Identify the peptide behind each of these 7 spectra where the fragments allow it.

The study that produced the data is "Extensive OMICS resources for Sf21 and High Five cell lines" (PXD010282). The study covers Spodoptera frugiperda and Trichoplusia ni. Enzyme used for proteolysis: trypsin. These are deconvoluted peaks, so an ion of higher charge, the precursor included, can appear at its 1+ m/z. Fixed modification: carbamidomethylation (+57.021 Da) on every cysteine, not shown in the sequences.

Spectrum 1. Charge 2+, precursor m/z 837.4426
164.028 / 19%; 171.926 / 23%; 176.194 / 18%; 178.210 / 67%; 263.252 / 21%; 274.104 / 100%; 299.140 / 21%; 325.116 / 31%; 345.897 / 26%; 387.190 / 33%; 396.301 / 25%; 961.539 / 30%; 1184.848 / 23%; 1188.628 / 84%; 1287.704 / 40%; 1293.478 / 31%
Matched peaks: 1188.628 (y11), 1287.704 (y12 +V), 274.104 (b3 +SAD), 387.190 (b4 +L)
Proposed peptide: SADLVVEAIVENMGVK
Est. probability: 60%

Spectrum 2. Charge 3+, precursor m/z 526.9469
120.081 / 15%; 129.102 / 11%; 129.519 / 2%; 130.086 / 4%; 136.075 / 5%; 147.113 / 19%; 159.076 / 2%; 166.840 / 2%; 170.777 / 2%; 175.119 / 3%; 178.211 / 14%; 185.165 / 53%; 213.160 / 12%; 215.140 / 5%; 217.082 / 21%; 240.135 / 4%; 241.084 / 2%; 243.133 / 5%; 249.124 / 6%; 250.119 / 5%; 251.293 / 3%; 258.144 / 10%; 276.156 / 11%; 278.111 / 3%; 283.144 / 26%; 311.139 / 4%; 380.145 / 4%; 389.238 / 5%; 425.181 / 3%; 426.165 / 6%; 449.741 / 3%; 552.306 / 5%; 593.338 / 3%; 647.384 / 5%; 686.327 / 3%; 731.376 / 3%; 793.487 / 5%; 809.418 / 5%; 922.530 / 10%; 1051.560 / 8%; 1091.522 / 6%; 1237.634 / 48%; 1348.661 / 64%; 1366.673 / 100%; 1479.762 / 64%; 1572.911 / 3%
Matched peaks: 147.113 (y1 +K), 276.156 (y2 +E), 389.238 (y3 +L), 552.306 (y4 +Y), 793.487 (y6 +KL), 922.530 (y7 +E), 1051.560 (y8 +E), 1237.634 (y10 +GE), 1366.673 (y11 +E), 1479.762 (y12 +L), 213.160 (b2 +VL), 129.102 (y1-H2O), 130.086 (y1-NH3), 258.144 (y2-H2O), 647.384 (y5-H2O), 1348.661 (y11-H2O), 731.376 (y12-H2O^2+), 185.165 (a2), 215.140 (internal-LE-CO), 243.133 (internal-LE), 136.075 (immonium Y)
Proposed peptide: VLEGEEEKLYLEK
Est. probability: 99%
Mods: none | Precursor error: +0.0 ppm | Backbone bonds with an ion: 10 of 12 | From protein: La protein homolog (LOC113506909, A0A7E5WXI8) | Stretches of unproven order: G4-E5, K8-L9

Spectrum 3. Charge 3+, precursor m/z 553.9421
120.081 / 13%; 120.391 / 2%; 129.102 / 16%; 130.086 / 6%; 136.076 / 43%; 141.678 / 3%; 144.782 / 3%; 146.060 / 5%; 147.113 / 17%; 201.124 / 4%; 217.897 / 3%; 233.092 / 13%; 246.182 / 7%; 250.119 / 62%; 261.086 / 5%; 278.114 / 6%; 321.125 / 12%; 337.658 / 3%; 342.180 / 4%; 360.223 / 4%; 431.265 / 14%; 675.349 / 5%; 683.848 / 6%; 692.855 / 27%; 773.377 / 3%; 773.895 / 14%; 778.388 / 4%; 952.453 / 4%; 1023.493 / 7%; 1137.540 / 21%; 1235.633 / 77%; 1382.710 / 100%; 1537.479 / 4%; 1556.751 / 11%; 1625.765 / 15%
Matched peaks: 147.113 (y1 +K), 246.182 (y2 +V), 360.223 (y3 +N), 431.265 (y4 +A), 1235.633 (y10), 1382.710 (y11 +F), 773.377 (y12^2+ +Y), 278.114 (b2 +NY), 952.453 (b7), 129.102 (y1-H2O), 130.086 (y1-NH3), 261.086 (b2-NH3), 250.119 (a2), 120.081 (immonium F), 136.076 (immonium Y)
Proposed peptide: NYFLREENYANVK
Est. probability: 99%
Mods: none | Precursor error: -0.5 ppm | Backbone bonds with an ion: 8 of 12 | Stretches of unproven order: L4-E7, N8-Y9

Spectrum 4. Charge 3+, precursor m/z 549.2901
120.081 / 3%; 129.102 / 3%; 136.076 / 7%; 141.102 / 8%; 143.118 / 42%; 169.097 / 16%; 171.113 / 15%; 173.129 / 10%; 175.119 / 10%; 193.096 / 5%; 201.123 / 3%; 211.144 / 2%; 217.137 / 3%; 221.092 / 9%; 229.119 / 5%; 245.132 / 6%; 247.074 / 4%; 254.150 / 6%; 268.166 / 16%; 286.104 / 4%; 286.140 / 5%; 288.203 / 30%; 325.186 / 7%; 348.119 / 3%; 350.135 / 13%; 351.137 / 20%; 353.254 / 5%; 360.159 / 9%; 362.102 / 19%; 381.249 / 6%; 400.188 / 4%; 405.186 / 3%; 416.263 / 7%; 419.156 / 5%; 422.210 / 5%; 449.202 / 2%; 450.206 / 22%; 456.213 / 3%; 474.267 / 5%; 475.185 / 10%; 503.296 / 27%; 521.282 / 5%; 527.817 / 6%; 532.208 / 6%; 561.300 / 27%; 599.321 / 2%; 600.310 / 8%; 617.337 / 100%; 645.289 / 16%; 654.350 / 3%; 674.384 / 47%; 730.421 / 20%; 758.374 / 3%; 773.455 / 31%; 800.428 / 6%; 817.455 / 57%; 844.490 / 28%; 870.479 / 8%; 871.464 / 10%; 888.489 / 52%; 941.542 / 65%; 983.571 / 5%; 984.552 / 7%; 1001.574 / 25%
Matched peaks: 175.119 (y1 +R), 288.203 (y2 +I), 416.263 (y3 +Q), 503.296 (y4 +S), 617.337 (y5 +N), 730.421 (y6 +I), 817.455 (y7 +S), 888.489 (y8 +A), 1001.574 (y9 +L), 171.113 (b2 +GL), 286.140 (b3 +D), 532.208 (b5 +DM), 645.289 (b6 +L), 758.374 (b7 +L), 599.321 (y5-H2O), 600.310 (y5-NH3), 800.428 (y7-NH3), 870.479 (y8-H2O), 871.464 (y8-NH3), 983.571 (y9-H2O), 984.552 (y9-NH3), 143.118 (a2), 173.129 (internal-SI-CO), 201.123 (internal-SI), 217.137 (internal-ML-CO), 229.119 (internal-LD), 245.132 (internal-ML), 247.074 (internal-DM), 360.159 (internal-DML), 362.102 (internal-DDM), 475.185 (internal-LDDM)
Proposed peptide: GLDDMLLASINSQIR
Est. probability: 99%
Mods: none | Precursor error: -1.2 ppm | Backbone bonds with an ion: 12 of 14 | From protein: E3 ubiquitin-protein ligase RNF25 (LOC113501800, A0A7E5WEL0) | Stretches of unproven order: G1-L2, D4-M5

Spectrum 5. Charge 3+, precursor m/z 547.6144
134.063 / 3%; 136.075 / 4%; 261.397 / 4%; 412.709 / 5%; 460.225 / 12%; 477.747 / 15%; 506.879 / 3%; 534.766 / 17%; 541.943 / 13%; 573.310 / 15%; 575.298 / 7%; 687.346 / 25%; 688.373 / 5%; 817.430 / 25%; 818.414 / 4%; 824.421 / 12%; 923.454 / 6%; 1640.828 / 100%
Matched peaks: 460.225 (y4), 573.310 (y5 +I), 687.346 (y6 +N), 824.421 (y7 +H), 412.709 (y7^2+), 575.298 (b5), 688.373 (b6 +I), 817.430 (b7 +E), 477.747 (b8^2+ +H), 534.766 (b9^2+ +N), 541.943 (precursor-NH3^3+), 1640.828 (precursor)
Proposed peptide: RVMTSIEHNIGNNR
Est. probability: 90%
Mods: none | Precursor error: +0.1 ppm | Backbone bonds with an ion: 6 of 13 | From protein: U4/U6 small nuclear ribonucleoprotein Prp31 (LOC113504382, A0A7E5WNU7) | Stretches of unproven order: R1-S5, G11-R14

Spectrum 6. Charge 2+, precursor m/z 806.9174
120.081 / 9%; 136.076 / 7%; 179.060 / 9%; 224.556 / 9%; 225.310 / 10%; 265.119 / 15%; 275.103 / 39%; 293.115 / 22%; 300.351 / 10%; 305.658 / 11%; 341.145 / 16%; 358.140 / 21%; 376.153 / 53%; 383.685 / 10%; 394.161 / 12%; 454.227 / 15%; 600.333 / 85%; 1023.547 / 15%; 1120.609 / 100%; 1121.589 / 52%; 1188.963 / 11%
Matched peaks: 600.333 (y5), 1023.547 (y8 +YFL), 1120.609 (y9 +P), 293.115 (b2 +EY), 394.161 (b3 +T), 275.103 (b2-H2O), 376.153 (b3-H2O), 265.119 (a2), 341.145 (internal-PNE), 454.227 (internal-LPNE), 120.081 (immonium F), 136.076 (immonium Y)
Proposed peptide: EYTVPYFLPNEIK
Est. probability: 90%
Mods: none | Precursor error: +1.1 ppm | Backbone bonds with an ion: 5 of 12 | From protein: SET domain-containing protein 4 (LOC113502545, A0A7E5WII9) | Stretches of unproven order: E1-Y2, Y6-L8, P9-K13

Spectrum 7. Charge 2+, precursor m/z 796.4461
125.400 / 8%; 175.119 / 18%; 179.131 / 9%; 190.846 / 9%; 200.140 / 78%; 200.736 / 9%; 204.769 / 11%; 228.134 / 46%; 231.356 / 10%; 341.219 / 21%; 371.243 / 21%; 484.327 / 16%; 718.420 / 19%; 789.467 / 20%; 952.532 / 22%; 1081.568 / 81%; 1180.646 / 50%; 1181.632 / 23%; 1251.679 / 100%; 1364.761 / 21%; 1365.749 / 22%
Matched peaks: 175.119 (y1 +R), 371.243 (y3 +PV), 484.327 (y4 +I), 718.420 (y6 +SF), 789.467 (y7 +A), 952.532 (y8 +Y), 1081.568 (y9 +E), 1180.646 (y10 +V), 1251.679 (y11 +A), 1364.761 (y12 +L), 228.134 (b2 +NI), 341.219 (b3 +L), 200.140 (a2)
Proposed peptide: NILAVEYASFIPVR
Est. probability: 99%
Mods: none | Precursor error: +0.4 ppm | Backbone bonds with an ion: 10 of 13 | Stretches of unproven order: N1-I2, S9-F10, P12-V13